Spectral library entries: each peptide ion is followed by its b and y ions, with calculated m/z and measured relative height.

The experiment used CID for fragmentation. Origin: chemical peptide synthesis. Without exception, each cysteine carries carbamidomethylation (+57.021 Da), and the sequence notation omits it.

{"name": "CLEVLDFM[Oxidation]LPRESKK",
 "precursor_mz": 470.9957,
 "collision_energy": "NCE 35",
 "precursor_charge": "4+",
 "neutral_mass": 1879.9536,
 "masses": [274.122, 335.523, 372.722, 384.546, 403.165, 422.889, 429.264, 460.583, 502.233, 502.781, 576.316, 615.317, 633.829, 690.371, 730.344],
 "heights": [2.00, 1.00, 4.00, 12.00, 6.00, 17.00, 5.00, 8.00, 52.00, 15.00, 18.01, 5.00, 100.00, 1.00, 6.00],
 "label": ["b2", "y8+++", "y6++", "y9+++", "b3", "y10+++", "y7++", "y11+++", "b4", "y8++", "y9++", "b5", "y10++", "y11++", "b6"]}

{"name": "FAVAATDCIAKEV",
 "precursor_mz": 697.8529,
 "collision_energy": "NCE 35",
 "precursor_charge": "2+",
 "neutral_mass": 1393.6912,
 "masses": [219.113, 247.129, 318.181, 375.224, 389.218, 446.261, 460.255, 559.345, 561.303, 574.792, 588.800, 639.313, 676.330, 719.376, 834.403, 836.361, 935.450, 949.445, 1006.487, 1020.482, 1077.525, 1148.577, 1176.593, 1277.620],
 "heights": [2.00, 3.00, 3.00, 9.00, 2.00, 4.00, 4.00, 2.00, 3.00, 13.00, 5.00, 100.00, 6.00, 2.00, 4.00, 4.00, 6.00, 8.00, 5.00, 21.00, 6.00, 23.00, 2.00, 5.00],
 "label": ["b2", "y2", "b3", "y3", "b4", "y4", "b5", "y5", "b6", "b11++", "y11++", "b12++", "b7", "y6", "y7", "b8", "y8", "b9", "y9", "b10", "y10", "b11", "y11", "b12"]}

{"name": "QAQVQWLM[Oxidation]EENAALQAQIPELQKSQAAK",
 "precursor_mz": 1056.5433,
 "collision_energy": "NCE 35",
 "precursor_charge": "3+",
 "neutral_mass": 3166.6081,
 "masses": [328.162, 417.246, 427.230, 437.261, 501.783, 504.278, 550.309, 555.289, 606.851, 632.373, 670.880, 706.399, 741.368, 760.431, 770.428, 826.970, 854.452, 862.489, 873.515, 898.007, 955.029, 1001.487, 1002.558, 1019.550, 1084.071, 1099.611, 1130.530, 1157.589, 1212.695, 1214.131, 1259.573, 1307.171, 1340.753, 1371.200, 1373.615, 1376.192, 1411.790, 1440.221, 1444.653, 1475.740, 1484.763, 1511.259, 1515.690, 1520.282, 1539.849, 1628.774, 1756.832],
 "heights": [2.00, 1.00, 3.00, 2.00, 2.00, 3.00, 29.00, 3.00, 10.00, 6.00, 2.00, 6.00, 9.00, 6.00, 16.00, 13.00, 7.00, 18.01, 7.00, 13.00, 12.00, 10.00, 7.00, 13.00, 18.01, 56.98, 5.00, 21.00, 11.00, 26.00, 9.00, 100.00, 8.00, 52.98, 9.00, 8.00, 7.00, 4.00, 3.00, 3.00, 9.00, 6.00, 5.00, 3.00, 2.00, 4.00, 2.00],
 "label": ["b3", "y4", "b4", "y8++", "y9++", "y5", "y10++", "b5", "y11++", "y6", "y12++", "y13++", "b6", "y7", "y14++", "y15++", "b7", "y16++", "y8", "y17++", "y18++", "b8", "y9", "y19++", "y20++", "y10", "b9", "y21++", "y11", "y22++", "b10", "y23++", "y12", "y24++", "b11", "b24++", "y13", "b25++", "b12", "b26++", "y26++", "b27++", "b13", "y27++", "y14", "b14", "b15"]}

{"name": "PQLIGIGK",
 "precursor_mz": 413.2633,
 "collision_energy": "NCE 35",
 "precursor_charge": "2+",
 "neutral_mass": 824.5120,
 "masses": [147.113, 187.624, 204.134, 226.119, 244.166, 300.708, 317.218, 339.203, 364.737, 374.240, 452.287, 487.324, 509.308, 600.408, 622.392, 679.414],
 "heights": [14.00, 1.00, 23.00, 10.00, 1.00, 2.00, 10.00, 27.00, 1.00, 100.00, 68.02, 62.99, 9.00, 18.99, 27.00, 41.99],
 "label": ["y1", "y4++", "y2", "b2", "y5++", "y6++", "y3", "b3", "y7++", "y4", "b4", "y5", "b5", "y6", "b6", "b7"]}

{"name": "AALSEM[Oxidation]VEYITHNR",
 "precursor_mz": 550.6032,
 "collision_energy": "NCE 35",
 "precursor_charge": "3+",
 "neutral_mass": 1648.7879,
 "masses": [256.166, 343.198, 402.212, 466.733, 516.267, 527.268, 589.785, 654.306, 697.822, 754.364, 789.883],
 "heights": [7.02, 3.51, 5.26, 1.76, 1.76, 15.80, 10.53, 29.84, 98.29, 100.00, 8.77],
 "label": ["b3", "b4", "y6++", "y7++", "y8++", "y4", "y9++", "y10++", "y11++", "y12++", "y13++"]}

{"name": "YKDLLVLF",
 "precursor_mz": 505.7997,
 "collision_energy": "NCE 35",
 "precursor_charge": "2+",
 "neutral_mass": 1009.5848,
 "masses": [166.086, 279.170, 292.166, 366.718, 378.239, 423.260, 424.268, 491.323, 520.277, 633.361, 719.434, 732.429, 845.513, 847.529],
 "heights": [33.01, 68.02, 7.00, 2.00, 16.00, 37.99, 1.00, 11.00, 8.00, 34.01, 5.00, 100.00, 91.99, 4.00],
 "label": ["y1", "y2", "b2", "b6++", "y3", "b7++", "y7++", "y4", "b4", "b5", "y6", "b6", "b7", "y7"]}

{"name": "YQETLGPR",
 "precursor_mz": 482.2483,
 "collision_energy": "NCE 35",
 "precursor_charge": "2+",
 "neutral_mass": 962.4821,
 "masses": [272.172, 292.129, 329.193, 400.717, 421.172, 442.277, 522.219, 543.325, 635.304, 672.367, 692.325, 800.426],
 "heights": [3.00, 38.99, 24.00, 4.00, 10.00, 8.00, 3.00, 17.00, 8.00, 100.00, 1.00, 3.00],
 "label": ["y2", "b2", "y3", "y7++", "b3", "y4", "b4", "y5", "b5", "y6", "b6", "y7"]}

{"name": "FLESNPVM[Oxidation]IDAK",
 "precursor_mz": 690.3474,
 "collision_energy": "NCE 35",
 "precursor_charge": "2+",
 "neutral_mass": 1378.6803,
 "masses": [218.150, 261.160, 333.177, 390.202, 395.212, 446.261, 452.234, 477.234, 560.271, 591.277, 593.296, 616.813, 787.398, 789.417, 903.460, 934.434, 990.492, 1047.518, 1119.535, 1162.545, 1233.582],
 "heights": [4.00, 13.00, 9.00, 10.00, 3.00, 12.00, 1.00, 6.00, 8.00, 21.00, 12.00, 5.00, 3.00, 100.00, 24.00, 5.00, 37.99, 6.00, 34.01, 7.00, 3.00],
 "label": ["y2", "b2", "y3", "b3", "y7++", "y4", "y8++", "b4", "y10++", "b5", "y5", "y11++", "b7", "y7", "y8", "b8", "y9", "b9", "y10", "b10", "b11"]}

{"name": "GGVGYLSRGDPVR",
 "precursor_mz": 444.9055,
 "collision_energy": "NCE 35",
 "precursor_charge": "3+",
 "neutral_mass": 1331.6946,
 "masses": [186.124, 214.119, 243.637, 271.140, 350.198, 371.240, 393.714, 395.714, 434.203, 450.257, 481.738, 531.788, 543.289, 547.287, 560.299, 609.833],
 "heights": [2.00, 5.00, 2.00, 3.00, 3.00, 11.00, 10.00, 10.00, 5.00, 9.00, 7.00, 14.00, 7.00, 3.00, 100.00, 3.00],
 "label": ["y3++", "b3", "y4++", "b4", "y6++", "y3", "y7++", "b8++", "b5", "y8++", "b10++", "y9++", "y5", "b6", "y10++", "y11++"]}

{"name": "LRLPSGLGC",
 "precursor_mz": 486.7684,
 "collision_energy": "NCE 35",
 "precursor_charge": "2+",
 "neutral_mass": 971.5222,
 "masses": [179.048, 236.070, 240.668, 270.192, 284.184, 349.154, 369.237, 383.277, 397.748, 406.175, 480.329, 493.208, 567.361, 590.260, 624.383, 703.344, 737.467, 794.488],
 "heights": [28.96, 78.96, 1.32, 18.42, 31.57, 9.21, 3.95, 30.27, 6.58, 14.48, 5.26, 1.32, 11.84, 25.00, 15.78, 27.64, 100.00, 47.36],
 "label": ["y1", "y2", "b4++", "b2", "b5++", "y3", "b7++", "b3", "b8++", "y4", "b4", "y5", "b5", "y6", "b6", "y7", "b7", "b8"]}

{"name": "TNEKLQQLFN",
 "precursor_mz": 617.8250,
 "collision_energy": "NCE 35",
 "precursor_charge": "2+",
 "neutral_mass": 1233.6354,
 "masses": [216.098, 280.129, 345.140, 393.213, 421.722, 473.235, 478.264, 521.272, 551.798, 567.301, 586.320, 649.330, 714.378, 762.414, 842.437, 890.509, 955.521, 1019.552, 1102.589],
 "heights": [4.00, 24.00, 6.00, 13.00, 2.00, 10.00, 23.00, 32.01, 100.00, 3.00, 22.00, 10.00, 39.99, 8.00, 34.01, 8.00, 58.98, 10.00, 24.00],
 "label": ["b2", "y2", "b3", "y3", "b7++", "b4", "b8++", "y4", "b9++", "y9++", "b5", "y5", "b6", "y6", "b7", "y7", "b8", "y8", "b9"]}